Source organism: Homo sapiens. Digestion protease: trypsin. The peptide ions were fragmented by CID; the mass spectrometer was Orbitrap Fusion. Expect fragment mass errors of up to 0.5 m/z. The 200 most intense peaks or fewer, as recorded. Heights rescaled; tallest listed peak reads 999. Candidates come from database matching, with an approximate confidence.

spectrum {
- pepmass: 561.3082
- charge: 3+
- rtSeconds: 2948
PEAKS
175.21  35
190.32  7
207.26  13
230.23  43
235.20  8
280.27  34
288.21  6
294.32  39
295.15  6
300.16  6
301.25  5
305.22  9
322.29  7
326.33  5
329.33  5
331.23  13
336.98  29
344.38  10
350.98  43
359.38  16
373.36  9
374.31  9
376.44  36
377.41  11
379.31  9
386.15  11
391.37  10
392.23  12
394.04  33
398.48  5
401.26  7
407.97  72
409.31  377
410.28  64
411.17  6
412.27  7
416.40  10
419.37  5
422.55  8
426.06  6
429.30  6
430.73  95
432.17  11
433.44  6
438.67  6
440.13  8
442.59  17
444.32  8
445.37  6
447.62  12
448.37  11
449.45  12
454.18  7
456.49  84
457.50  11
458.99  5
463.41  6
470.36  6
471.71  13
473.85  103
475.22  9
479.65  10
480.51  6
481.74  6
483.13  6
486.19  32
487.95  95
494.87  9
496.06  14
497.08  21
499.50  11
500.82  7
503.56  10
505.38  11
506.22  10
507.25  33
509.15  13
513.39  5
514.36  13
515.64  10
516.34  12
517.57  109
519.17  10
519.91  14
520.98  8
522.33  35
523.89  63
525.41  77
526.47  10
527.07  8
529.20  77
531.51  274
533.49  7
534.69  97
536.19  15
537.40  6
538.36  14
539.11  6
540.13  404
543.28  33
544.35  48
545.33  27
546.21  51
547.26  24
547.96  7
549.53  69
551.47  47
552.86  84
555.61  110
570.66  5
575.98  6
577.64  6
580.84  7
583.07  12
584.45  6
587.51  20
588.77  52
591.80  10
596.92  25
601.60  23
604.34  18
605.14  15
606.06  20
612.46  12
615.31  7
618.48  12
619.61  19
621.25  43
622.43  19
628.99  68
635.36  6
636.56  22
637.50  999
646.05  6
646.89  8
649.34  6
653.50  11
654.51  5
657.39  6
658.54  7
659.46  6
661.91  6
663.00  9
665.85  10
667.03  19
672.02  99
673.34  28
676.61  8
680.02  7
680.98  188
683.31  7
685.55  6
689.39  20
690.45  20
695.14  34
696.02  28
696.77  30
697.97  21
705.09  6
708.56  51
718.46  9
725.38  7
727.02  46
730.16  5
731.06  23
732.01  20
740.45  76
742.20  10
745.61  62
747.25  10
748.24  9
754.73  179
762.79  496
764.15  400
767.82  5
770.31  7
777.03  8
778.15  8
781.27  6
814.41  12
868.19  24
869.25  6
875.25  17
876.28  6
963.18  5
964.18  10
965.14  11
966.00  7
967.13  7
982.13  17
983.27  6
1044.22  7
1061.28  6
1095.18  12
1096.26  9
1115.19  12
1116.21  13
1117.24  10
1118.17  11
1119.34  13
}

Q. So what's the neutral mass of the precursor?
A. With 1.00728 as the proton mass, (m/z − 1.00728) × 3 = 1680.903 Da.

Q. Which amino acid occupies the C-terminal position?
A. Arginine [R].

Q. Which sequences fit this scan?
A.
- (tmt)-K(tmt)LNC(cam)SPDSFR: 0.99

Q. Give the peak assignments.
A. 175.21 -> y1; 409.31 -> y3; 621.25 -> y5; 587.51 -> b1; 487.95 -> b4++; 531.51 -> b5++; 637.50 -> b7++; 680.98 -> b8++; 754.73 -> b9++; 507.25 -> y4-NH3; 672.02 -> b8-H2O++; 555.61 -> p-H2O+++; 410.28 -> y3 13C; 622.43 -> y5 13C

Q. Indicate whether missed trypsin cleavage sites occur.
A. Number missed: 1, directly after K1.